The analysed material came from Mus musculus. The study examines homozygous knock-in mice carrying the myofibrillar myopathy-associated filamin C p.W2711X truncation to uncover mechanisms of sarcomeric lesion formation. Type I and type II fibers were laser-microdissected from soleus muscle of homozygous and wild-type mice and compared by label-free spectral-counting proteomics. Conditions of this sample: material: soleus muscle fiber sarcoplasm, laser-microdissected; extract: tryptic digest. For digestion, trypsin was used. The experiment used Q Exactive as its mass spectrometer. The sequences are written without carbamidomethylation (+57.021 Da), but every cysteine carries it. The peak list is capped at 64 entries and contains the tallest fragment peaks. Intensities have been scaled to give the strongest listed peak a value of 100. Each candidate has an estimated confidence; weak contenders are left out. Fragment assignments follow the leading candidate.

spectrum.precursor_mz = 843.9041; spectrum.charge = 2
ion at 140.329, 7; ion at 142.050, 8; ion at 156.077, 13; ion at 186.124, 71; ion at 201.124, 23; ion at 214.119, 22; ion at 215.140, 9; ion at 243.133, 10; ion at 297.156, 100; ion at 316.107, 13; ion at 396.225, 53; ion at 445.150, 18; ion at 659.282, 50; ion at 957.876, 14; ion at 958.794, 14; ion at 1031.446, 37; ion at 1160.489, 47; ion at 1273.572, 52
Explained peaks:
156.077 y1 +H
316.107 y2 +C
445.150 y3 +E
659.282 y5 +TL
1031.446 y9
1160.489 y10 +E
1273.572 y11 +I
214.119 b2 +NV
297.156 b3-H2O
396.225 b4-H2O
186.124 a2
201.124 int VT
215.140 int TL
243.133 int IE
Candidates, best first:
- NVTVIEGESVTLECH, confident, 99%
Mods: only the fixed ones | Elemental formula: C70H115N19O27S | Error: +0.4 ppm | Bonds covered: 8 of 14 | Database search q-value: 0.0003 | Source protein: Titin (Ttn, A2ASS6) | Neutral mass: 1685.794 Da